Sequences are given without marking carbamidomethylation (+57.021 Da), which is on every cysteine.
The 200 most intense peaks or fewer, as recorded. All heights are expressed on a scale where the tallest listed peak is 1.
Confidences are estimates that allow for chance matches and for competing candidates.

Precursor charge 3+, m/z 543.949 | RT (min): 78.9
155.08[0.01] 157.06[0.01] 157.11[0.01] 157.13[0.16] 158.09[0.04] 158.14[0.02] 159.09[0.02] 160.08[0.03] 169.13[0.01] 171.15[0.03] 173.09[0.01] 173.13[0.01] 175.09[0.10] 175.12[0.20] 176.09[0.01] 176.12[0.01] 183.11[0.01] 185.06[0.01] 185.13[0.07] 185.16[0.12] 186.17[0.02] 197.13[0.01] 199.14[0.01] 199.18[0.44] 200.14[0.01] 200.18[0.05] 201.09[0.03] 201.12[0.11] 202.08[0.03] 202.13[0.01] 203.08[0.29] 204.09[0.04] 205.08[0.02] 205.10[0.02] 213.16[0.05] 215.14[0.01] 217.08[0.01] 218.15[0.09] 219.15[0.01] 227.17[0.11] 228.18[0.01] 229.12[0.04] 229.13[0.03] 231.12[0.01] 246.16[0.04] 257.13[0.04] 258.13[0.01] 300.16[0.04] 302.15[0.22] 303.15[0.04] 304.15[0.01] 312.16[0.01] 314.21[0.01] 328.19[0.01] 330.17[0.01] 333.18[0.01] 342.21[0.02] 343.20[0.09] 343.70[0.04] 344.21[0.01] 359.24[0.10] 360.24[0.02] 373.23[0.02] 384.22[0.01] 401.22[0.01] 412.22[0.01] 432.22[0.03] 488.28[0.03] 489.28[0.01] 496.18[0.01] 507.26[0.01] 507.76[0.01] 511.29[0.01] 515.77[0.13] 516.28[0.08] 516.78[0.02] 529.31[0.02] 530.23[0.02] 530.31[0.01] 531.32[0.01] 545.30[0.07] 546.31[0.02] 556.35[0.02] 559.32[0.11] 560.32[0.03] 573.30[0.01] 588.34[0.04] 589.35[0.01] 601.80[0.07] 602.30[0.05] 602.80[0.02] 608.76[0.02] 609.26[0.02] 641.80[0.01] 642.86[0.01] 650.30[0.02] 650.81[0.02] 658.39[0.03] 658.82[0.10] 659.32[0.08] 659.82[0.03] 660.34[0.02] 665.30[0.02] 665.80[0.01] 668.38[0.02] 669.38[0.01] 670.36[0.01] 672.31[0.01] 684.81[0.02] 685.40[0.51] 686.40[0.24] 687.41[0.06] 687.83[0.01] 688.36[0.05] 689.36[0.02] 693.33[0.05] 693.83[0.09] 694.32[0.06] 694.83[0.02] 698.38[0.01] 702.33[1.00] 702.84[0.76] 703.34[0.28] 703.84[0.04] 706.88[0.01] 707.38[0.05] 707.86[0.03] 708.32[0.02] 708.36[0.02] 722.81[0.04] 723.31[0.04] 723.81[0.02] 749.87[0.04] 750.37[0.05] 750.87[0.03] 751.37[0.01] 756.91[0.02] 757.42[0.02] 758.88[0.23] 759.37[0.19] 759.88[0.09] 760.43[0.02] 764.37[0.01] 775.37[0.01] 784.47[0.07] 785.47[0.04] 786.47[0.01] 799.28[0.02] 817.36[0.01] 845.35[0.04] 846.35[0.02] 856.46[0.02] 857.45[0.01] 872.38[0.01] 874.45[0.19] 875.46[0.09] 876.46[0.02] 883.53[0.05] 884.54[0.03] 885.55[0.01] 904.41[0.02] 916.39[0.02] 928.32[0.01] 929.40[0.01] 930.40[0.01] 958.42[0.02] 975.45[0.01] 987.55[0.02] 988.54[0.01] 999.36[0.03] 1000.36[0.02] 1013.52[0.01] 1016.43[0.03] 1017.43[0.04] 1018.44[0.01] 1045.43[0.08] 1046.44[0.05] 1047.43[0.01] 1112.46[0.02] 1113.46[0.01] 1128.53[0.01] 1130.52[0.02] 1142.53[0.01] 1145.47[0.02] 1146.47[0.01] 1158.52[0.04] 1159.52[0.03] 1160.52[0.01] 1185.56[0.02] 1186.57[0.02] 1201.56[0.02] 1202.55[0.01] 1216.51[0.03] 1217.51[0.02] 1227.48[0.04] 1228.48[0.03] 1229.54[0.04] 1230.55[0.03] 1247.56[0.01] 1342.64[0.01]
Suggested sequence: LLSNGDRWEAEIAR - secure, 99%
Chemical formula: C70H112N22O23
Calculated monoisotopic mass: 1628.8271 Da
Matched intensity: 54%
Observed mass: 1628.825 Da
Order not shown by the fragments: G5-D6, R7-W8
Annotated peaks:
y1-H2O	157.11
int IA-CO	157.13
y1-NH3	158.09
int IA-CO isotope	158.14
imm(W)	159.09
int EA-CO	173.09
int LS-CO	173.13
y1	175.12
y1 isotope	176.12
int LS-H2O	183.11
int IA	185.13
a2	199.18
a2 isotope	200.18
int EA	201.09
int LS	201.12
int SN	202.08
int LS isotope	202.13
b2	227.17
b2 isotope	228.18
y2-NH3	229.13
y2	246.16
b3	314.21
y3-NH3	342.21
y3	359.24
y3 isotope	360.24
y4	488.28
y4 isotope	489.28
y8-NH3++	507.26
y8-NH3++ isotope	507.76
y8++	515.77
y8++ isotope	516.28
y8++ 2nd isotope	516.78
y5	559.32
y5 isotope	560.32
y10++	601.80
y10++ isotope	602.30
y10++ 2nd isotope	602.80
y11-NH3++	650.30
y11-NH3++ isotope	650.81
y11++	658.82
y11++ isotope	659.32
y11++ 2nd isotope	659.82
y6	688.36
y6 isotope	689.36
y12-H2O++	693.33
y12-NH3++	693.83
y12-NH3++ isotope	694.32
y12-NH3++ 2nd isotope	694.83
y12++	702.33
y12++ isotope	702.84
y12++ 2nd isotope	703.34
y12++ 3rd isotope	703.84
y13-H2O++	749.87
y13-NH3++	750.37
y13-NH3++ isotope	750.87
y13-NH3++ 2nd isotope	751.37
y13++	758.88
y13++ isotope	759.37
y13++ 2nd isotope	759.88
y8-NH3	1013.52
y10-NH3	1185.56
y10-NH3 isotope	1186.57

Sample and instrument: Species listed for the study: Alteromonas macleodii and Ruegeria pomeroyi DSS-3. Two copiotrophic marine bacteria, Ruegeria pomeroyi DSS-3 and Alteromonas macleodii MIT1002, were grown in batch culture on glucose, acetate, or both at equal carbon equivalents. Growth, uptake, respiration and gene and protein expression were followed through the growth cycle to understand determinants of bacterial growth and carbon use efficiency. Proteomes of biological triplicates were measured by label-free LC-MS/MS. Sample conditions: strain: DSS-3; material: cells; medium: acetate. Proteins were proteolysed with trypsin. Acquisition was done on Orbitrap Fusion.